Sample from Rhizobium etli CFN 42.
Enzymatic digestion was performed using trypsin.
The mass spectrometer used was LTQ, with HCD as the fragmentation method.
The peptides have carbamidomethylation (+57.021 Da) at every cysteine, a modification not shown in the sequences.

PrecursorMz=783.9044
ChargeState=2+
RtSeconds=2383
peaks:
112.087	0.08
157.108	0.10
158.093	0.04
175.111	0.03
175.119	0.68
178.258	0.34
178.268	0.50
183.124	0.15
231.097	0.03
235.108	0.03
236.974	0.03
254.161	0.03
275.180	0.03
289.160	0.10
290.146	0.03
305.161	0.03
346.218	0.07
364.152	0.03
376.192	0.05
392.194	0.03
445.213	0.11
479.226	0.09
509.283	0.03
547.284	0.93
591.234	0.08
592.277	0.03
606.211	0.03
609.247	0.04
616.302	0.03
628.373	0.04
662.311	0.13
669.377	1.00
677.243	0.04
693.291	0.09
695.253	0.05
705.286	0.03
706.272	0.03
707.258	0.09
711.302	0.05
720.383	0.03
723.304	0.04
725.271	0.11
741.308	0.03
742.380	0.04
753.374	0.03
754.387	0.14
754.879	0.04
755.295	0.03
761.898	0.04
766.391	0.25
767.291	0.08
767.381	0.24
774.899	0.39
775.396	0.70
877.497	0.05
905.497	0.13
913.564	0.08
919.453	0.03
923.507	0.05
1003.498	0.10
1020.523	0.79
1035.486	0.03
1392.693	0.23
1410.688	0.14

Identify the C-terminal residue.
Arginine, R.

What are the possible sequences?
RPASHVSGLN[Deamidated]GVTDR
Certainty: firm, 99%

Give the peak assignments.
immonium R-NH3 112.087
y1-H2O 157.108
y1-NH3 158.093
y1 175.119
b2 254.161
y2 290.146
y5 547.284
y6 662.311
prec-H2O²⁺ 774.899
y7 775.396
a9 877.497
b9 905.497
y9 919.453
b10-NH3 1003.498
b10 1020.523
b14 1392.693
y14 1410.688

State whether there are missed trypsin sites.
The peptide contains none.